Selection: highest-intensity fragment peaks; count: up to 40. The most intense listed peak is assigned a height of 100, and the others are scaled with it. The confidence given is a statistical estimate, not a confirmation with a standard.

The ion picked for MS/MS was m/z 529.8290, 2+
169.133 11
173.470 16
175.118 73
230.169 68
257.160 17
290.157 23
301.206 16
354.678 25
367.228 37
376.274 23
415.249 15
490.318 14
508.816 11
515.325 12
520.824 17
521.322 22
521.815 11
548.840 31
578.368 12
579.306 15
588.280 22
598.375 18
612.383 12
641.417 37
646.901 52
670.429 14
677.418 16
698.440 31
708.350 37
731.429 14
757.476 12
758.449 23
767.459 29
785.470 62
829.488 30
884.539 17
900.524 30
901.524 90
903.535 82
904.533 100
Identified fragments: {"y1": 175.118, "whole tag": 230.169, "b6": 785.470, "b4": 641.417, "b5": 698.440, "b6-H2O": 767.459, "y7": 758.449, "prec-H2O^2+ M+1": 521.322, "b7": 884.539, "prec-H2O^2+": 520.824, "y2-NH3": 257.160, "b1": 301.206, "b2": 415.249, "a6": 757.476}
Top hit: [+229.1629]-ANLLGSVR (99%)
Formula: C43[13C]4H84N13[15N]O13 | Mass error: -1.2 ppm | Backbone bonds with an ion: 6 of 7 | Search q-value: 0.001 | Neutral mass: 1057.643 Da | Residues whose order the peaks leave open: none

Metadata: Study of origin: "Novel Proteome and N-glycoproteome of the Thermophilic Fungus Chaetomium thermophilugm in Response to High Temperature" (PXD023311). The material is from Thermochaetoides thermophila. enzyme=trypsin. These are HCD spectra acquired on Q Exactive Plus.